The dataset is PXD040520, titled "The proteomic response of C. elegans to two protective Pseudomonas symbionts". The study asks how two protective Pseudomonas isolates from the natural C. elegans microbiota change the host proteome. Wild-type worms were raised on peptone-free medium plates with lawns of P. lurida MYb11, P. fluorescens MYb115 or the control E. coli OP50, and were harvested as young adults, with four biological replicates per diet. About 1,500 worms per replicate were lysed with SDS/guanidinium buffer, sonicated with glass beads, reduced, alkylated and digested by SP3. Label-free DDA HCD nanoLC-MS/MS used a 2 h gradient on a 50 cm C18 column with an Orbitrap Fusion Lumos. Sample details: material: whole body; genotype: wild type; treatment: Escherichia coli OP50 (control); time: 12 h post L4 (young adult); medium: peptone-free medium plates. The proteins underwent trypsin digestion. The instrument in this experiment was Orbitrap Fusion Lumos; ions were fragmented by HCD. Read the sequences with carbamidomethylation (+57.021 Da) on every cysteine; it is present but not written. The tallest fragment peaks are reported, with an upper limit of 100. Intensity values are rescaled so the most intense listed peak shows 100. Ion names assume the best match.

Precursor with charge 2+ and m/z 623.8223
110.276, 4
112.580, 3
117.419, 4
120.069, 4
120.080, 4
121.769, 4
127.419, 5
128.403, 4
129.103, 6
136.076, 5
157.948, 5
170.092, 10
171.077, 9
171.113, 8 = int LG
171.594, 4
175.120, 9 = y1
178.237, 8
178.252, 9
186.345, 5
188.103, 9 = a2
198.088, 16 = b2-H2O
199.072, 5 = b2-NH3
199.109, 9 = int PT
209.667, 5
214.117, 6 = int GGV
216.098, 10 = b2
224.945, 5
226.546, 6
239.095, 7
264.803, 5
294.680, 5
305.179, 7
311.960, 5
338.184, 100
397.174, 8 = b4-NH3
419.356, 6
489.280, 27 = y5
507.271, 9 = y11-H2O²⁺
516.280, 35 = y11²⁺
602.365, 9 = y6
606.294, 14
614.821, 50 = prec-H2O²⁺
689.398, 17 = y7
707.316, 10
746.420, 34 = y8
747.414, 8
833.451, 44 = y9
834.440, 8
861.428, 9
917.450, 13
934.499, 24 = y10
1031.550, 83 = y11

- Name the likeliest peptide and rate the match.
  * QSPTSGSLGGVTR (confidence 99%)

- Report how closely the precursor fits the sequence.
  The calculated m/z is 623.8229, so the error is -1.0 ppm.

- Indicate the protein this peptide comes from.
  Methylmalonic aciduria type A homolog, mitochondrial (mmaa-1, Q22111), residues 192 to 204.